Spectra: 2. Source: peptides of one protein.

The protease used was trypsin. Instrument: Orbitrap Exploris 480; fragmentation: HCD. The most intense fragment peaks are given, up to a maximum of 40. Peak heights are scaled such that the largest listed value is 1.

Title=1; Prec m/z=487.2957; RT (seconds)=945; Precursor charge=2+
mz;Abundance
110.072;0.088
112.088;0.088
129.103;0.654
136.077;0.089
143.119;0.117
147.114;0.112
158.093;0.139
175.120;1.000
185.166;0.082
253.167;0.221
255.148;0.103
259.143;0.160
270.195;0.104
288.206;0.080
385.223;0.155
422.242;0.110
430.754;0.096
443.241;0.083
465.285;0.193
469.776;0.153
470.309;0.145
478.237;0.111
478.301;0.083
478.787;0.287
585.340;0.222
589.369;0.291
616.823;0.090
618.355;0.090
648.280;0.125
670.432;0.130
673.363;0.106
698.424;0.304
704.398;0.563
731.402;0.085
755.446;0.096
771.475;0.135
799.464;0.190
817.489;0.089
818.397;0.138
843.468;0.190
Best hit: LRDSILTR - high, 99%
Annotated peaks: y1 175.120, y6 704.398, b6 698.424, y5 589.369, precursor-NH3²⁺ 478.787, b5 585.340, b2-NH3 253.167, b7 799.464, y7-NH3 843.468, y2-NH3 259.143, b3 385.223, y1-NH3 158.093, a7 771.475, a6 670.432, y7-NH3²⁺ 422.242, b2 270.195, y7²⁺ 430.754, Imm-R-NH3 112.088

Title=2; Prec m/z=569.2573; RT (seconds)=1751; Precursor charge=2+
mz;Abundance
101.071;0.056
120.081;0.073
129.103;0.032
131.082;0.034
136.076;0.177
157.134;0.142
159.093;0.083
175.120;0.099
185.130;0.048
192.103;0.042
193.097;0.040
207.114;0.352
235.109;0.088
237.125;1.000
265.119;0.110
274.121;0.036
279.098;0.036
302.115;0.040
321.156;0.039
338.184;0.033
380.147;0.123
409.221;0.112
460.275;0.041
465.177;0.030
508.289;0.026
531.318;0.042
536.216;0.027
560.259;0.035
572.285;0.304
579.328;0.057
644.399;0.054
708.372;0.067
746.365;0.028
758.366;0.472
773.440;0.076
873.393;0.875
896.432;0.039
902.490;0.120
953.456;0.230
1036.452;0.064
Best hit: TYDWYAYR - high, 99%
Annotated peaks: a2 237.125, y6 873.393, y5 758.366, y4 572.285, Imm-Y 136.076, b3 380.147, y3 409.221, b2 265.119, y1 175.120, Imm-W 159.093, y7 1036.452, int DW 302.115, y2-NH3 321.156, int YD 279.098, int DW-CO 274.121, y2 338.184, int YDW 465.177, int DWYA 536.216
Further peaks fit a co-eluting peptide: SFEELAAIEK, 2+, precursor 568.80. Ions: b2 235.109, y4 460.275, y5 531.318, y6 644.399, y7 773.440, y8 902.490

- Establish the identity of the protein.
  N-acetyltransferase (C3Y92_01725, A0A4P6HGG4, Solidesulfovibrio carbinolicus).

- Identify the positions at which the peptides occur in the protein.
  TYDWYAYR (170-177), LRDSILTR (192-199).

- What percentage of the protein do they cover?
  4%, that is 16 of 379 residues.